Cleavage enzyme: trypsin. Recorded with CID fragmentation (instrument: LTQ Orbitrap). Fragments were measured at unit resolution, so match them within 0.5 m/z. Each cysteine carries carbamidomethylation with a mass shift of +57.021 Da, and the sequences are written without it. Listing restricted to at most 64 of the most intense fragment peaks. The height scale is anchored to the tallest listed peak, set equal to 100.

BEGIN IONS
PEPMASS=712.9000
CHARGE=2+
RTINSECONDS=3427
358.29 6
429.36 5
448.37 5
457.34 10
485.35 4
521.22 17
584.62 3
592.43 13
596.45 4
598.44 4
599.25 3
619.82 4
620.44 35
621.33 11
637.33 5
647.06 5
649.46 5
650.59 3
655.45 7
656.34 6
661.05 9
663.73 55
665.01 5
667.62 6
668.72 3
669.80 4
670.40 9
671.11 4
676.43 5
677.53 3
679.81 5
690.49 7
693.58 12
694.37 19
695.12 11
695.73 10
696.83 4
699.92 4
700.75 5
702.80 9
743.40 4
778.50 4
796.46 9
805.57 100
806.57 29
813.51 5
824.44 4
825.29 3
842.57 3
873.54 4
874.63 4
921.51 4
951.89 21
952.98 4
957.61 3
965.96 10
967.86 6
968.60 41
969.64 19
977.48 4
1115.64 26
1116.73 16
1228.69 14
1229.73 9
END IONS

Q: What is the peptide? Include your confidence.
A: VPLFYPFISSVR - 0.99

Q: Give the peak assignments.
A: y7 = 805.57, y11^2 = 663.73, y8 = 968.60, b5 = 620.44, y7 M+1 = 806.57, y9 = 1115.64, y8 M+1 = 969.64, y9 M+1 = 1116.73, y10 = 1228.69, a5 = 592.43, b5 M+1 = 621.33, b4 = 457.34, y10 M+1 = 1229.73, y6-18 = 690.49, a4 = 429.36, y4 = 448.37, b8 = 977.48

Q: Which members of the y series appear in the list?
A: y4, y7, y8, y9, y10 and y11.

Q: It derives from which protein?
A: Oxidoreductase, putative (Tb11.01.1320, Q383X3), residues 51 to 62.

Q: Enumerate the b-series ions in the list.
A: b4, b5 and b8.